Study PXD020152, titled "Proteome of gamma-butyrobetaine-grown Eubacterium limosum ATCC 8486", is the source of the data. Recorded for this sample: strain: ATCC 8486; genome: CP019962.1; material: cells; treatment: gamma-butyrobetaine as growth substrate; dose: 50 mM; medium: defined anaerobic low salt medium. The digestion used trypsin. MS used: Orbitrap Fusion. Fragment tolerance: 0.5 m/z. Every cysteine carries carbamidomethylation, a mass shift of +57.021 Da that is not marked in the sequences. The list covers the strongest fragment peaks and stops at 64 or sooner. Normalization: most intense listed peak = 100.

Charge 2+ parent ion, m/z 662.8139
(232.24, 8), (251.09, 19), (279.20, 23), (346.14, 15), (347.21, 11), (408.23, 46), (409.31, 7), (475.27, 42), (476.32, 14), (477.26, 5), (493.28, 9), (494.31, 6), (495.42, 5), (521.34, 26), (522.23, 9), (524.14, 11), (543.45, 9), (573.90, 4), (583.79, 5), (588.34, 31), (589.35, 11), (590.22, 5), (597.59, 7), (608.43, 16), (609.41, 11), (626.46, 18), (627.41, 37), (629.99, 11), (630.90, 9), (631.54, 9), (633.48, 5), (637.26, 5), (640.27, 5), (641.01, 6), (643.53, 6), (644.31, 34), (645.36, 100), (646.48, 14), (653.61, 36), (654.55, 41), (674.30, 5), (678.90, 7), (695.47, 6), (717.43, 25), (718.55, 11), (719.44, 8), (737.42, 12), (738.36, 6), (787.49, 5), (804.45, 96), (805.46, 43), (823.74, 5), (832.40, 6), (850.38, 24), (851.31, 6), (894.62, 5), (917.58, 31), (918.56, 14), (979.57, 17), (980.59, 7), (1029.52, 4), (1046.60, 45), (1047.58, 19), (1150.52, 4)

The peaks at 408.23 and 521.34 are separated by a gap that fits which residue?
It works out to 113.11, which fits leucine or isoleucine (L/I) (residue mass 113.08).

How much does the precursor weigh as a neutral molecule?
1323.613 Da; that is (m/z − 1.00728) times 2.

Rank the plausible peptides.
1. MFEISELENGR, 99%

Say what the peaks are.
232.24 -> y2+ +GR, 346.14 -> y3+ +N, 475.27 -> y4+ +E, 588.34 -> y5+ +L, 717.43 -> y6+ +E, 804.45 -> y7+ +S, 917.58 -> y8+ +I, 1046.60 -> y9+ +E, 524.14 -> y9++, 597.59 -> y10++ +F, 279.20 -> b2+ +MF, 408.23 -> b3+ +E, 521.34 -> b4+ +I, 608.43 -> b5+ +S, 737.42 -> b6+ +E, 850.38 -> b7+ +L, 979.57 -> b8+ +E, 1150.52 -> b10+ +NG, 787.49 -> y7-NH3+, 1029.52 -> y9-NH3+, 832.40 -> b7-H2O+, 251.09 -> a2+, 493.28 -> a4+, 653.61 -> prec-H2O++, 409.31 -> b3+ 13C, 476.32 -> y4+ 13C, 522.23 -> b4+ 13C, 589.35 -> y5+ 13C, 718.55 -> y6+ 13C, 738.36 -> b6+ 13C, 805.46 -> y7+ 13C, 851.31 -> b7+ 13C, 918.56 -> y8+ 13C, 980.59 -> b8+ 13C, 1047.58 -> y9+ 13C

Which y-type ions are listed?
y2, y3, y4, y5, y6, y7, y8, y9 and y10.

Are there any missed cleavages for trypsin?
Zero missed sites.